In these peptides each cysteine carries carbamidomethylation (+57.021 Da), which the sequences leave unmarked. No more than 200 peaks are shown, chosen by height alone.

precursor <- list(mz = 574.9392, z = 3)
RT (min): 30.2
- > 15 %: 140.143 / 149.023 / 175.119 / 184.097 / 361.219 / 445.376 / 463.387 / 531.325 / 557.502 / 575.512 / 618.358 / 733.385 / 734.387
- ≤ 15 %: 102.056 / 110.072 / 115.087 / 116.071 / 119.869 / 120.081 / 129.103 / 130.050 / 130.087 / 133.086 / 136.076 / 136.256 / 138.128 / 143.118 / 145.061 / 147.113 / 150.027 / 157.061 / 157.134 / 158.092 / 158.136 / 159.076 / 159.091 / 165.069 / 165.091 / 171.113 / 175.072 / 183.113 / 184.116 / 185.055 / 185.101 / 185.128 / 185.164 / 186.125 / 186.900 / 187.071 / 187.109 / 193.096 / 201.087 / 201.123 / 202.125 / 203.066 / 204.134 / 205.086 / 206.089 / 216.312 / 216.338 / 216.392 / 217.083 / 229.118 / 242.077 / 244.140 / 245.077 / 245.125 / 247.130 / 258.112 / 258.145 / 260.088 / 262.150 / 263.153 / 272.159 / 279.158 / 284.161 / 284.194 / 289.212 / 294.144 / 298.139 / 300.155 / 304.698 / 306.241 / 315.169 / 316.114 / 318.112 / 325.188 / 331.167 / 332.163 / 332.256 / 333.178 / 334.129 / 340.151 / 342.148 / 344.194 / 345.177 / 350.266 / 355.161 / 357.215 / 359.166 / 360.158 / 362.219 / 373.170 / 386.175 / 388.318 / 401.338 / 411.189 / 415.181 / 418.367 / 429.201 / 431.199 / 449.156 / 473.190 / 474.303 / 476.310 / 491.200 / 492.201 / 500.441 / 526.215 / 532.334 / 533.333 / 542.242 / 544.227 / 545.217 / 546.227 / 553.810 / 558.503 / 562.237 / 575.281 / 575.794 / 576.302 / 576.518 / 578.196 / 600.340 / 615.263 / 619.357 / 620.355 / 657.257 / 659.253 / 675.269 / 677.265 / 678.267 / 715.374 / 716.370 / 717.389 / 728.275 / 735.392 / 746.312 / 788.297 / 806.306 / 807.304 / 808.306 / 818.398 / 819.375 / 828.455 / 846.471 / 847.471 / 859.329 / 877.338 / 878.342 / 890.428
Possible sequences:
* K[Succinyl]MMADEALDSGLVSR (99%)
Mods: succinylation on K1 | Molecular formula: C70H119N19O27S2 | Monoisotopic mass: 1721.7964 Da | Precursor mass error: -0.4 ppm | Matched intensity: 34% | Backbone bonds with an ion: 13 of 14 | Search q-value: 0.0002 | Protein match: Delta(3,5)-Delta(2,4)-dienoyl-CoA isomerase, mitochondrial (Ech1, O35459) | Observed mass: 1721.796 Da
Assigned peaks: imm(E) 102.056, y1-NH3+ 158.092, y1+ 175.119, a1+ 201.123, a1+ 13C 202.125, internal-DSG-H2O 242.077, y2-H2O+ 244.140, y2-NH3+ 245.125, internal-SGL 258.145, internal-DSG 260.088, y2+ 262.150, y2+ 13C 263.153, internal-ALD 300.155, internal-ADE 316.114, internal-MAD 318.112, a2+ 332.163, b2-H2O+ 342.148, y3-NH3+ 344.194, internal-SGLV 357.215, b2+ 360.158, y3+ 361.219, y3+ 13C 362.219, internal-LDSG 373.170, internal-DEAL 429.201, internal-MMAD 449.156, b3-H2O+ 473.190, y4+ 474.303, b3+ 491.200, b3+ 13C 492.201, y5+ 531.325, b4-H2O+ 544.227, b4-NH3+ 545.217, b4+ 562.237, y6-H2O+ 600.340, y6+ 618.358, y6+ 13C 619.357, y6+ 13C2 620.355, b5-H2O+ 659.253, b5+ 677.265, b5+ 13C 678.267, y7-H2O+ 715.374, y7+ 733.385, y7+ 13C 734.387, y7+ 13C2 735.392, b6-H2O+ 788.297, b6+ 806.306, b6+ 13C 807.304, b6+ 13C2 808.306, y8-H2O+ 828.455, y8+ 846.471, y8+ 13C 847.471, b7-H2O+ 859.329, b7+ 877.338, b7+ 13C 878.342

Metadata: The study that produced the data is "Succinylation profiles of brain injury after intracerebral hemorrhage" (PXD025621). Sample species: Mus musculus. Conditions of this sample: strain: C57BL/6; material: brain tissue; treatment: sham (saline injection); time: 3 days after surgery; extract: succinyllysine-enriched peptides. Proteins were subjected to digestion with trypsin. The fragmentation method was HCD, and the measurements were made on Q Exactive HF.